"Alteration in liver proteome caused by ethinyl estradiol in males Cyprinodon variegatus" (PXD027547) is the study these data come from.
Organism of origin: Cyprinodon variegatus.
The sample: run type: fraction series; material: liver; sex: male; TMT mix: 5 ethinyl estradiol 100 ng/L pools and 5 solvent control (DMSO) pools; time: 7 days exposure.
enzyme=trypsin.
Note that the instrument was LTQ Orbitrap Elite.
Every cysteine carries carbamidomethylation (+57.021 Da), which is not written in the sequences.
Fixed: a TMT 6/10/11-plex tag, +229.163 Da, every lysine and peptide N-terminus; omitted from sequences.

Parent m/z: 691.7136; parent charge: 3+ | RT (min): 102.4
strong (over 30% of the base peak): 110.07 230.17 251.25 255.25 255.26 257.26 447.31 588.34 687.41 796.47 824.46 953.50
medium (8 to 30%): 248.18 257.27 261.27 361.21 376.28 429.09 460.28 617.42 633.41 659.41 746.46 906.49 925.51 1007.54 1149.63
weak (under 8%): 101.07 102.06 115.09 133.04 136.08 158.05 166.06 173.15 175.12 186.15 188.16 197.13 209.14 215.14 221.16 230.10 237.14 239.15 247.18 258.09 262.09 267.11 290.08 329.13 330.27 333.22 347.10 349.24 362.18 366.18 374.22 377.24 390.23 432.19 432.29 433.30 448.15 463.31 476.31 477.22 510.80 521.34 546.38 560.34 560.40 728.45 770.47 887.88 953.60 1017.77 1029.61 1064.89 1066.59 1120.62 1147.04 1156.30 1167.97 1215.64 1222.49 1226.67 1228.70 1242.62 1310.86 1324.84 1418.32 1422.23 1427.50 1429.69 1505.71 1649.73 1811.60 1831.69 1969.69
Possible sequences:
* MVQVHELTCEGIAK [99%]
Modified residues: only the fixed ones
Theoretical neutral mass: 2072.1164 Da
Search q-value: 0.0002
Protein match: Protein transport protein SEC23 (A0A3Q2GNZ3)
Protein positions: 172-185
Species: Cyprinodon variegatus
Measured neutral mass: 2072.119 Da
Residues the ladder does not order: none
Fragment ions: 588.34 [b(3)]; 687.41 [b(4)]; 110.07 [immonium H]; 953.50 [b(6)]; 824.46 [b(5)]; 230.17 [cleaved tag]; 796.47 [a(5)]; 447.31 [y(2)]; 376.28 [y(1)]; 460.28 [b(2)]; 617.42 [y(4)]; 659.41 [a(4)]; 906.49 [y(6)]; 1149.63 [b(8)-H2O]; 361.21 [b(1)]; 925.51 [a(6)]; 746.46 [y(5)]; 1007.54 [y(7)]; 267.11 [internal HE]; 560.34 [a(3)]; 1066.59 [b(7)]; 560.40 [y(3)]; 133.04 [immonium C(cam)]; 1120.62 [y(8)]; 262.09 [internal TC]; 290.08 [internal CE]; 432.29 [a(2)]; 347.10 [internal CEG]; 333.22 [a(1)]; 728.45 [y(5)-H2O]; 102.06 [immonium E]; 215.14 [internal LT]; 448.15 [internal TCEG]; 366.18 [internal VHE]; 209.14 [internal VH-CO]; 237.14 [internal VH]; 101.07 [immonium Q]; 197.13 [internal LT-H2O]